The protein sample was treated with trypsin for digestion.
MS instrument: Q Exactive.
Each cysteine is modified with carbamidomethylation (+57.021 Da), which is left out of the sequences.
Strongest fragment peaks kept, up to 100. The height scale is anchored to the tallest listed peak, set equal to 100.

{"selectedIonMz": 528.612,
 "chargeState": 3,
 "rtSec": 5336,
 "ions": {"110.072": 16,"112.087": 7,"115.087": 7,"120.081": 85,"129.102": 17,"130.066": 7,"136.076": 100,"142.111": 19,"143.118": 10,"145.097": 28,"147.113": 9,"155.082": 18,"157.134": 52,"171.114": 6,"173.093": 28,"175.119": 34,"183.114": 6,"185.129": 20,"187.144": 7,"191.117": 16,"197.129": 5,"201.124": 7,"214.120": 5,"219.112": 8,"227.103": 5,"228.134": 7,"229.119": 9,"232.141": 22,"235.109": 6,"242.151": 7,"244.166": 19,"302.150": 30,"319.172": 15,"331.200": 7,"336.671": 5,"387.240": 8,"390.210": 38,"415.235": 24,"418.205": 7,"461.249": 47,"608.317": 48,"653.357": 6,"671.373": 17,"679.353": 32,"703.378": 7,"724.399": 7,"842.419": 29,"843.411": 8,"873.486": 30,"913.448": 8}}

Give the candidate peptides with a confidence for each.
TATAVNLAYAFAASGR
Probability correct: 99%

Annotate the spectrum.
  112.087 R-NH3 immonium
  120.081 F immonium
  136.076 Y immonium
  143.118 int. AV-CO
  145.097 a2
  155.082 b2-H2O
  157.134 int. LA-CO
  171.114 int. AV
  173.093 b2
  175.119 y1
  185.129 int. LA
  191.117 int. AF-CO
  214.120 int. VN
  219.112 int. AF
  228.134 int. NL
  232.141 y2
  235.109 int. AY
  302.150 y3-NH3
  319.172 y3
  390.210 y4
  461.249 y5
  608.317 y6
  653.357 b7-H2O
  671.373 b7
  679.353 y7
  724.399 b8-H2O
  842.419 y8
  913.448 y9